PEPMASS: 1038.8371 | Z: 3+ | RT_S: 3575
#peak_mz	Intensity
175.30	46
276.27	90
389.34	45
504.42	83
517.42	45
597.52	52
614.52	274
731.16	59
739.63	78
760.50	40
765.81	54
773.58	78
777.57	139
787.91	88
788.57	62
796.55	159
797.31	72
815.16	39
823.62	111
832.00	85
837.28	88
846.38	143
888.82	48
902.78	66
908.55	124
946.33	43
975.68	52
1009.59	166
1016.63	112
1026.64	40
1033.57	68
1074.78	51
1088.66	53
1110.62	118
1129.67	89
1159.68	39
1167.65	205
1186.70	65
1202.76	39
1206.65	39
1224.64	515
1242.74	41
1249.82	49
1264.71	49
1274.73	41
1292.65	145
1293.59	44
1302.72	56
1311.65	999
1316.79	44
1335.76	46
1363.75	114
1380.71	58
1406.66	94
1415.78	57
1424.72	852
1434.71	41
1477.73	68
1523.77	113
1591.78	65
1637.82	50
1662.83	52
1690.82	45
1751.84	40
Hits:
* C(+57.02)DIDIRKDLYANNVLSGGTTMYPGIGDR	secure, 99%
PTMs: carbamidomethylation on C1
Molecular formula: C132H212N38O45S2
Theoretical neutral mass: 3113.4910 Da
Precursor error: -0.5 ppm
Matched intensity: 76%
Cleavages seen: 21 of 27
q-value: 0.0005
Protein match: Actin, aortic smooth muscle-like (LOC110073536, A0A6J0SU20)
Taxon: Pogona vitticeps
Measured neutral mass: 3113.489 Da
Order not shown by the fragments: C1-D2, I3-D4, K7-D8, G24-D27
Annotation:
mz,ion
1311.65,y13
1424.72,y14
1224.64,y12
614.52,y6
1167.65,y11
1009.59,y9
796.55,b13 2+
1292.65,b10
846.38,b14 2+
777.57,y7
908.55,y8
1110.62,y10
1363.75,b11 or y25 2+
1523.77,y15
1016.63,b8
276.27,b2
1129.67,b9
837.28,b14-H2O 2+
504.42,b4
739.63,b12 2+
773.58,b6
902.78,b15 2+
1591.78,b13
1637.82,y16
1264.71,a10
1249.82,y23 2+
1335.76,a11
175.30,y1
1690.82,b14
517.42,y5
946.33,b16 2+
1274.73,b10-H2O
760.50,y7-NH3
1751.84,y17
1206.65,y12-H2O

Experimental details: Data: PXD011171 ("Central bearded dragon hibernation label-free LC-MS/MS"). Taxon: Pogona vitticeps. Proteolytic enzyme: trypsin. Instrument for these spectra: Orbitrap Fusion Lumos. Fragment masses are of low resolution, good to about 0.5 m/z.